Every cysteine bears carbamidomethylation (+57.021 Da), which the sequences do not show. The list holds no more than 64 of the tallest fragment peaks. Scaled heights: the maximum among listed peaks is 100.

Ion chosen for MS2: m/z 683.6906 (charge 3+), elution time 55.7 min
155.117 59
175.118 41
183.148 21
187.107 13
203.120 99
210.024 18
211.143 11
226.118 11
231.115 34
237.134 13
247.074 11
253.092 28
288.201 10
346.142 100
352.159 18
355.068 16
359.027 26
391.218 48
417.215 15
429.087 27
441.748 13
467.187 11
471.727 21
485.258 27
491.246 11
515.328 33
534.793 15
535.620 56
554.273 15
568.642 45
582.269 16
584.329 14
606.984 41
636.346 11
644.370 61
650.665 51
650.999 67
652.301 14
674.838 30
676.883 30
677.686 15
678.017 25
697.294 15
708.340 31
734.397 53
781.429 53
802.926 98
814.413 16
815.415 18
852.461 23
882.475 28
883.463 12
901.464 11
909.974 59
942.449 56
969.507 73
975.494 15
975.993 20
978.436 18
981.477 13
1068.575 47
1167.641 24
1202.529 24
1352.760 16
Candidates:
1. VMDVHDGKVVSTHEQVLR | 99%
Modifications: none
Molecular formula: C87H145N27O28S
Calculated mass: 2048.0473 Da
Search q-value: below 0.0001
Source protein: Keratin, type I cytoskeletal 14 (KRT14, P02533)
Protein positions: 452-469
Protein's organism: Homo sapiens
Order taken from the database: G7-K8, Q15-V16
Peak labels:
y1 175.118
y2 288.201
y4 515.328
y5 644.370
y6 781.429
y6^2 391.218
y7 882.475
y8 969.507
y8^2 485.258
y9 1068.575
y9^2 534.793
y10 1167.641
y10^2 584.329
y12 1352.760
y12^2 676.883
y13^2 734.397
y14^2 802.926
y15^2 852.461
y15^3 568.642
y16^2 909.974
y16^3 606.984
y17^2 975.494
y17^3 650.665
b2 231.115
b3 346.142
b5 582.269
b6 697.294
b9 981.477
b9^2 491.246
y16-NH3^2 901.464
a2 203.120
a5 554.273
precursor-H2O^3 677.686
precursor-NH3^3 678.017
int VS 187.107
int VH 237.134
int MD 247.074
int HD 253.092
int DVH 352.159
int DVHD 467.187
y17^3 M+1 650.999
y17^2 M+1 975.993

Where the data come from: Organism of origin: Homo sapiens. The sample: material: reconstructed human epidermis. The digest was prepared with trypsin. The spectra were recorded on Q Exactive HF.